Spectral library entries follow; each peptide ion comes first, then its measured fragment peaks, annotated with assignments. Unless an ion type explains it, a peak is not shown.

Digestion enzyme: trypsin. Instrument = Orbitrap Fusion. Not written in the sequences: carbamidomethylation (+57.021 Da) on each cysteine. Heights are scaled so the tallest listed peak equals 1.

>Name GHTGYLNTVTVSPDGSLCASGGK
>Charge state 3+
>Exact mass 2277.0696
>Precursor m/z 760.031
m/z|relative abundance|Annotation
187.107|0.06|y2-NH3
195.087|0.12|b2
198.087|0.07|internal-ASG-H2O
216.097|0.08|internal-ASG
261.156|0.12|y3
270.143|0.06|internal-TVS-H2O
284.161|0.06|internal-VSP
288.155|0.07|internal-TVS
296.134|0.10|b3
348.187|0.06|y4
372.177|0.06|b7++
413.693|0.08|b8-H2O++
419.225|0.10|y5
513.756|0.09|b10-H2O++
516.223|0.12|b5
524.740|0.51|y11++
568.260|0.24|y12++
579.257|0.28|y6
629.305|0.09|b6
692.337|0.10|y7
725.330|0.09|b7-H2O
743.348|0.23|b7
826.383|0.25|b8-H2O
836.394|0.59|y9
844.397|0.31|b8
925.457|0.11|b9-H2O
943.460|0.25|b9
951.424|0.25|y10
1026.504|0.43|b10-H2O
1044.503|0.24|b10
1048.473|1.00|y11
1135.502|0.68|y12
1335.613|0.26|y14
$$$$
Reliability: almost certain